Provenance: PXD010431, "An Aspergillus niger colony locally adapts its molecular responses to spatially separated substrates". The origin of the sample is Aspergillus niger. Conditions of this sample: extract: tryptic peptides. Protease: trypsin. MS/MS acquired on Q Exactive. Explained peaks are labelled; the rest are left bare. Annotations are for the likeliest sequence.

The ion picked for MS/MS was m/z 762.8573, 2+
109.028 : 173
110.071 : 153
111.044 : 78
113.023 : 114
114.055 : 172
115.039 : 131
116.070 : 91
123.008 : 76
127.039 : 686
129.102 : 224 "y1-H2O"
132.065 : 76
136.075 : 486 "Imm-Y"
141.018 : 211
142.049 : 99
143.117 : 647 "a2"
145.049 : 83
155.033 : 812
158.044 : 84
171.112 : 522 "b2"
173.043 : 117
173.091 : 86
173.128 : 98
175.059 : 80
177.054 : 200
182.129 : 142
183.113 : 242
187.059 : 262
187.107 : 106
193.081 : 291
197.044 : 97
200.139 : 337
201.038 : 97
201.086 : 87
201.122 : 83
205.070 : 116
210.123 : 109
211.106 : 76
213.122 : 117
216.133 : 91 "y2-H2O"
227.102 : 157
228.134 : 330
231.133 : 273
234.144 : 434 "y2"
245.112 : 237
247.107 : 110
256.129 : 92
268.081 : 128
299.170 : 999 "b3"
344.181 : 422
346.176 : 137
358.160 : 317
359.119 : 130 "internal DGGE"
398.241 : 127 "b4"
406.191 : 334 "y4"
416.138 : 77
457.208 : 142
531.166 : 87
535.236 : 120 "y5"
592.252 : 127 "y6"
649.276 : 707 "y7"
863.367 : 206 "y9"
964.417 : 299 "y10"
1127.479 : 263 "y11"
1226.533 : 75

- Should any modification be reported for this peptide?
  No.

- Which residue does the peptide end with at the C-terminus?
  K (lysine).

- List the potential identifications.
  1) AVQVYTVDGGEGDSK - 99%

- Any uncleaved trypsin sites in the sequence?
  None present.

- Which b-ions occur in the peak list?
  b2, b3 and b4.

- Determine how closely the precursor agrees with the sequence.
  Theoretical m/z 762.8625; mass error -6.8 ppm.